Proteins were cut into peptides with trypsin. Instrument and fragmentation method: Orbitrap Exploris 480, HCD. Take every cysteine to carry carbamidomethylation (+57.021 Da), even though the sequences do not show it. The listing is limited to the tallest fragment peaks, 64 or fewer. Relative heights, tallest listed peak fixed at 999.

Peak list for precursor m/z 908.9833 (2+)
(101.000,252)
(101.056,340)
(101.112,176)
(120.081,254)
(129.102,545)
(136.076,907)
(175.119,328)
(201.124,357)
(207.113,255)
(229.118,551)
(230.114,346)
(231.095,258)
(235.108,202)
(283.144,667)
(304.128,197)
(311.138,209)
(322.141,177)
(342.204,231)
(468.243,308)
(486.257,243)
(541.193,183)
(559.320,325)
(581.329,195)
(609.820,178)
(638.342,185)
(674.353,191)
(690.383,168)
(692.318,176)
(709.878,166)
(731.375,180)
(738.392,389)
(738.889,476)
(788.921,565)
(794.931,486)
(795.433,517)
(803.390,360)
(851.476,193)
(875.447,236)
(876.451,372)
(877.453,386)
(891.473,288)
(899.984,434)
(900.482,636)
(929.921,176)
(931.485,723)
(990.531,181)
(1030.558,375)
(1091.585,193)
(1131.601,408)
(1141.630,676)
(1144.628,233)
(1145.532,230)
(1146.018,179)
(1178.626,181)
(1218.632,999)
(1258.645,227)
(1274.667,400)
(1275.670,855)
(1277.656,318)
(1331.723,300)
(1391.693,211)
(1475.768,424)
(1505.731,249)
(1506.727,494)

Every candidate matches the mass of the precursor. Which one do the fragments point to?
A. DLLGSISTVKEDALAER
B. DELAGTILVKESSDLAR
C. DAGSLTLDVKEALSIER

The peptide is DLLGSISTVKEDALAER (A).

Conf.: very high
Fragment assignments:
mz,ion
1218.63,y11
931.49,y8
900.48,p-NH3(2+)
229.12,b2
795.43,y15(2+)+i
794.93,y15(2+)
738.89,y14(2+)+i
899.98,p-H2O(2+)
1475.77,y14
1131.60,y10
738.39,y14(2+)
1030.56,y9
803.39,y7
201.12,a2
175.12,y1
559.32,y5
468.24,b5-H2O
1331.72,y12
486.26,b5
342.20,b3
1258.65,b12
581.33,b6-H2O
851.48,y16(2+)
674.35,y6
609.82,y11(2+)
709.88,y13(2+)